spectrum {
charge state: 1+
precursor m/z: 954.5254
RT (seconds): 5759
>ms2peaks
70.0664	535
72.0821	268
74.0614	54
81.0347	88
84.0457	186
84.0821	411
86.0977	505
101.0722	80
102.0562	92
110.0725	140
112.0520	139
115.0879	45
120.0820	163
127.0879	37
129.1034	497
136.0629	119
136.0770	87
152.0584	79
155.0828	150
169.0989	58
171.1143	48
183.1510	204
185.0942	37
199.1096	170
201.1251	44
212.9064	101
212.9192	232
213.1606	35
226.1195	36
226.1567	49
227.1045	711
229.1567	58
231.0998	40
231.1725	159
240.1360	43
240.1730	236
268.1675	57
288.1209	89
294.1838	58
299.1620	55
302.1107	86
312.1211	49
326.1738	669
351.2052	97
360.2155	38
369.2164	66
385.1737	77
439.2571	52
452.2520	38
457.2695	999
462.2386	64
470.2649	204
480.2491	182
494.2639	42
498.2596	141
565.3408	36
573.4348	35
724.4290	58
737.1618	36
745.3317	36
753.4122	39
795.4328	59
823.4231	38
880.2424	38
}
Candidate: TEGPIPEVL
Assignment confidence: firm, 99%
Also possible: none close
PTMs: none
Calculated monoisotopic mass: 953.5070 Da
Explained intensity: 48%
Bonds covered: 7 of 8
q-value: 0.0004
From protein: Cathepsin D (CTSD, P07339)
Protein positions: 63-71
Ion assignments: Imm-P = 70.0664; Imm-V = 72.0821; a1 = 74.0614; Imm-E-18 = 84.0457; Imm-L/I = 86.0977; Imm-E = 102.0562; y2-18 = 213.1606; b2 = 231.0998; y2 = 231.1725; int GPI = 268.1675; b3 = 288.1209; int PEV = 326.1738; y3 = 360.2155; b4 = 385.1737; y4-18 = 439.2571; y4 = 457.2695; a5 = 470.2649; b5-18 = 480.2491; b5 = 498.2596; y7 = 724.4290; a8 = 795.4328; b8 = 823.4231

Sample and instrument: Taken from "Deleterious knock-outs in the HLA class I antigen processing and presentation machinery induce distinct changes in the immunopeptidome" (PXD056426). Sample species: Homo sapiens. Recorded for this sample: strain: HAP1; material: cultured cells; extract: HLA class I immunopeptides (W6/32 immunoprecipitation). No enzymatic digestion preceded the measurement of these peptides. The instrument was Q Exactive HF, and the fragmentation method was HCD.